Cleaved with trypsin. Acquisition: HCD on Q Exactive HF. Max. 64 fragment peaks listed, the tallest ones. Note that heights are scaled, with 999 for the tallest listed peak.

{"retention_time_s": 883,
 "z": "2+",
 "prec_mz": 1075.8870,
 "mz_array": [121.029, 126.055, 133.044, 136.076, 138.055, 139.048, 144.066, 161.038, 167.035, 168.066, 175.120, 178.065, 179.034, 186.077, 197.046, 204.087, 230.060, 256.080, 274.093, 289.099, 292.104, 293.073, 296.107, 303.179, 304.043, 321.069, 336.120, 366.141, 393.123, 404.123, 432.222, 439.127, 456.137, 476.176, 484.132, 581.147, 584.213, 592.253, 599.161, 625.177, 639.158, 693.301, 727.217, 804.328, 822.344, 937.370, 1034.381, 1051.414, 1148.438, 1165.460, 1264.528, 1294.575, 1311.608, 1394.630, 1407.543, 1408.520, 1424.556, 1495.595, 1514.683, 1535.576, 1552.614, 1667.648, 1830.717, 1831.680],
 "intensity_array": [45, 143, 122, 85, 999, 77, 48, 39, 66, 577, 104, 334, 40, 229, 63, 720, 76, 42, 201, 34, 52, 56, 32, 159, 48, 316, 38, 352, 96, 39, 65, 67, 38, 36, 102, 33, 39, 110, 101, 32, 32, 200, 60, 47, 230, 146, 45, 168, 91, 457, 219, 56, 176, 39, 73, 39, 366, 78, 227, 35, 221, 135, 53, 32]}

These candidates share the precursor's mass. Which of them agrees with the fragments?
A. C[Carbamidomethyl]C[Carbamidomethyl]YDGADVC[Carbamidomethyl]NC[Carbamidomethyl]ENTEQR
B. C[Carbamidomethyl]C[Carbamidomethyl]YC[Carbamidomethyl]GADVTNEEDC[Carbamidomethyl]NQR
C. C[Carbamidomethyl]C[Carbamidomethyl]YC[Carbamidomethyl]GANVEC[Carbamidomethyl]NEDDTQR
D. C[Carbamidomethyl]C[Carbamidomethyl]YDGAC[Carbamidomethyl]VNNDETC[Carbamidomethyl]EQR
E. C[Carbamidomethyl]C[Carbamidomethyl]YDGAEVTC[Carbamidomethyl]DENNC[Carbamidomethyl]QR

D (C[Carbamidomethyl]C[Carbamidomethyl]YDGAC[Carbamidomethyl]VNNDETC[Carbamidomethyl]EQR). Matched b and y ions per candidate: 12 for A, 8 for B, 6 for C, 19 for D and 11 for E.

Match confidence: confident
Fragment matches: 1165.46: y9 | 1424.56: y11 | 321.07: b2 | 822.34: y6 | 1552.61: y13 | 1264.53: y10 | 693.30: y5 | 1051.41: y8 | 303.18: y2 | 937.37: y7 | 1667.65: y14 | 133.04: a1 | 592.25: y4 | 175.12: y1 | 484.13: b3 | 599.16: b4 | 1148.44: y9-NH3 | 136.08: immonium Y | 1495.60: y12 | 1407.54: y11-NH3 | 439.13: int. C[Carbamidomethyl]YD | 432.22: y3 | 727.22: b6 | 293.07: a2 | 1830.72: y15 | 804.33: y6-H2O | 1034.38: y8-NH3 | 404.12: int. DGAC[Carbamidomethyl] | 336.12: int. YDG | 456.14: a3 | 289.10: int. GAC[Carbamidomethyl] | 581.15: b4-H2O